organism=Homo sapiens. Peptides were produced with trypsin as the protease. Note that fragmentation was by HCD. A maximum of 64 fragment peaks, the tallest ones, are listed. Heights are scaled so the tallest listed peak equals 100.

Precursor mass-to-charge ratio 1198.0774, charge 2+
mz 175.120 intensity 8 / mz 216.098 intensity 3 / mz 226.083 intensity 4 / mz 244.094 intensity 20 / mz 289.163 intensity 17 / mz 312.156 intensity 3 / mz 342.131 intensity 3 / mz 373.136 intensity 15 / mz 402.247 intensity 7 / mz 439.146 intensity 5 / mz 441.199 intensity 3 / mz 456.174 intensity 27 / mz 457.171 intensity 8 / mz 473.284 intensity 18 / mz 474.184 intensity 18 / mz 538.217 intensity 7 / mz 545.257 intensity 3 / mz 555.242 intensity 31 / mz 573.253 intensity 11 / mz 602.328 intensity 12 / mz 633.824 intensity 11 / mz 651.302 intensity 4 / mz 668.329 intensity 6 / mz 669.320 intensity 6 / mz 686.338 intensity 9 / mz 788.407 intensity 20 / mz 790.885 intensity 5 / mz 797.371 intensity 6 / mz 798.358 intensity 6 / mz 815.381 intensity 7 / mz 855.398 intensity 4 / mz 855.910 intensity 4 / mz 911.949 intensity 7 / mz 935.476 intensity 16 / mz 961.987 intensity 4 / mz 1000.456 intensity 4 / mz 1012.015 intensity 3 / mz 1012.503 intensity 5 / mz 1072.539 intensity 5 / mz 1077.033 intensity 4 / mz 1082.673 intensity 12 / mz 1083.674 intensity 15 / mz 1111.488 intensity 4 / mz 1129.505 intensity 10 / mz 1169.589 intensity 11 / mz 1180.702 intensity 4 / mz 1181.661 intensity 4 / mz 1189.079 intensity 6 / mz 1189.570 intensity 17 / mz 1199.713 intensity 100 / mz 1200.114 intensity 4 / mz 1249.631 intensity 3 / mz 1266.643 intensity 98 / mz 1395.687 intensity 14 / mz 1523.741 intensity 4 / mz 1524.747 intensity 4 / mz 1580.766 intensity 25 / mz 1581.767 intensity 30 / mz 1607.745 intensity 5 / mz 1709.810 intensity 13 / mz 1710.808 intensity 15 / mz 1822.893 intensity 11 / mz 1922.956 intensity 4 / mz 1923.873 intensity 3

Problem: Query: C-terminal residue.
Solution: R = arginine.

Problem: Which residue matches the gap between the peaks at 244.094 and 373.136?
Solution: It works out to 129.042, which fits glutamate (E) (residue mass 129.043).

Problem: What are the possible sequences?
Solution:
1. NEETVLEGQEPPHFWEALGGR (high)

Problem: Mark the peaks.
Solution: y1 at 175.120; a2 at 216.098; b2-H2O at 226.083; b2 at 244.094; y3 at 289.163; b3 at 373.136; y4 at 402.247; b4-H2O at 456.174; y5 at 473.284; b4 at 474.184; a5 at 545.257; b5-H2O at 555.242; b5 at 573.253; y6 at 602.328; y11^2 at 633.824; b6-H2O at 668.329; b6 at 686.338; y7 at 788.407; y14^2 at 790.885; b7-H2O at 797.371; b7-NH3 at 798.358; b7 at 815.381; y16^2 at 911.949; y8 at 935.476; b9 at 1000.456; y18^2 at 1012.015; y9 at 1072.539; b10-H2O at 1111.488; b10 at 1129.505; y10 at 1169.589; prec-NH3^2 at 1189.570; y11 at 1266.643; y12 at 1395.687; y13 at 1523.741; y13 13C at 1524.747; y14 at 1580.766; y14 13C at 1581.767; b14 at 1607.745; y15 at 1709.810; y15 13C at 1710.808; y16 at 1822.893

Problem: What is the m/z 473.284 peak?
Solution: Identity of m/z 473.284: y5 - the last 5 residues (ALGGR), charge 1+.

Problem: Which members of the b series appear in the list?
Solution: b2, b3, b4, b5, b6, b7, b9, b10 and b14.

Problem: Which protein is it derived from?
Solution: Villin-like protein (VILL, O15195), residues 574 to 594.